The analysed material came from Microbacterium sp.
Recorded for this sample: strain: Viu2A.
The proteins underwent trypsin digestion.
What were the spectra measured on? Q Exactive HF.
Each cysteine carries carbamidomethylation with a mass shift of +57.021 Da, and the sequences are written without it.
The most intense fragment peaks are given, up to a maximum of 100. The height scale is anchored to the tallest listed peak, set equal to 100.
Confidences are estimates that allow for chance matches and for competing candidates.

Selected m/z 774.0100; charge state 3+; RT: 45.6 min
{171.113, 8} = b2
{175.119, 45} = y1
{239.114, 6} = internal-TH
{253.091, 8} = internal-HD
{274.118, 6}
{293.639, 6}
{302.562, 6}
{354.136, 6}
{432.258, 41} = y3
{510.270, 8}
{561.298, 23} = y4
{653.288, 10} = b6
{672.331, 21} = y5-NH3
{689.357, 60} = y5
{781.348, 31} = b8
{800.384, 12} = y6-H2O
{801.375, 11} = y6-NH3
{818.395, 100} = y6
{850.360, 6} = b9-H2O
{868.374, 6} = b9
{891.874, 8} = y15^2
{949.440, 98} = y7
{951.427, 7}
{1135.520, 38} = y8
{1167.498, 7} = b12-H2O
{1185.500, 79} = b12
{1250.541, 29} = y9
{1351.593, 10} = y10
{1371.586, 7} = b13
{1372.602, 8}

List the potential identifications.
LGETHDGASTTDWMEQEKER
How sure: confident
Not ruled out: none in contention

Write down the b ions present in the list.
b2, b6, b8, b9, b12 and b13.

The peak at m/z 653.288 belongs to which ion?
m/z 653.288 = b6; the first 6 residues (LGETHD), charge 1+.

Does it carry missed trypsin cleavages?
After K18; 1 in total.

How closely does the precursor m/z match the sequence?
Against the calculated m/z of 774.0097, the error is +0.4 ppm.